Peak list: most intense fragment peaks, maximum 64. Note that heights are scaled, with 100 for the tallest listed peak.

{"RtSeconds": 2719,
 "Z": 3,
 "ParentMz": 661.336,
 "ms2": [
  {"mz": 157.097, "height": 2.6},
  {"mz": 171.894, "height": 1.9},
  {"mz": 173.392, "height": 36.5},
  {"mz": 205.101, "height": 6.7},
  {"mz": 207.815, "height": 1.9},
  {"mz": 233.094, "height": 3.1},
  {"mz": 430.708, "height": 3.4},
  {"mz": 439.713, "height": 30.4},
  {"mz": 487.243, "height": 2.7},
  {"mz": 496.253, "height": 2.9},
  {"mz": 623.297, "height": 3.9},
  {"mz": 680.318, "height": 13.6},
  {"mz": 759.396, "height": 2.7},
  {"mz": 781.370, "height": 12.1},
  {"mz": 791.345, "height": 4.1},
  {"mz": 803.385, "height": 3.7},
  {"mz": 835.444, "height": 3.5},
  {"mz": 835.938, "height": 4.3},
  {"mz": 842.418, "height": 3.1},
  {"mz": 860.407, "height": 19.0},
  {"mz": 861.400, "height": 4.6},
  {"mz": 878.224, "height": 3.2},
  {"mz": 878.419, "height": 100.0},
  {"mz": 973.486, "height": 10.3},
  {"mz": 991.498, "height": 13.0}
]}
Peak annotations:
* 623.297 = y5
* 680.318 = y6
* 781.370 = y7
* 439.713 = y8(2+)
* 496.253 = y9(2+)
* 233.094 = b2
* 878.419 = b9
* 991.498 = b10
* 861.400 = y8-17
* 430.708 = y8-18(2+)
* 487.243 = y9-18(2+)
* 803.385 = b8-18
* 860.407 = b9-18
* 973.486 = b10-18
* 205.101 = a2
Best candidate: TMTGMSVLGLLPTGGYMPR - 0.90
Modifications: none; Theoretical neutral mass: 1980.9835 Da; Cleavages seen: 7 of 18; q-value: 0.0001; Source protein: Glutathione import ATP-binding protein GsiA (gsiA2, A0A0D8FYC1); Order not fixed by the main ion series: T1-M2, T3-G9, G15-R19

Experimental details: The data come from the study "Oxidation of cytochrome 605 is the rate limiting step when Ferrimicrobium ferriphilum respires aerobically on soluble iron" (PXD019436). The sample comes from Ferrimicrobium acidiphilum DSM 19497. Recorded for this sample: run type: fraction series; strain: DSM 19497; material: cells; fraction: basic reverse phase fraction 06. The sample was digested using trypsin. Which instrument and fragmentation? Orbitrap Fusion and HCD.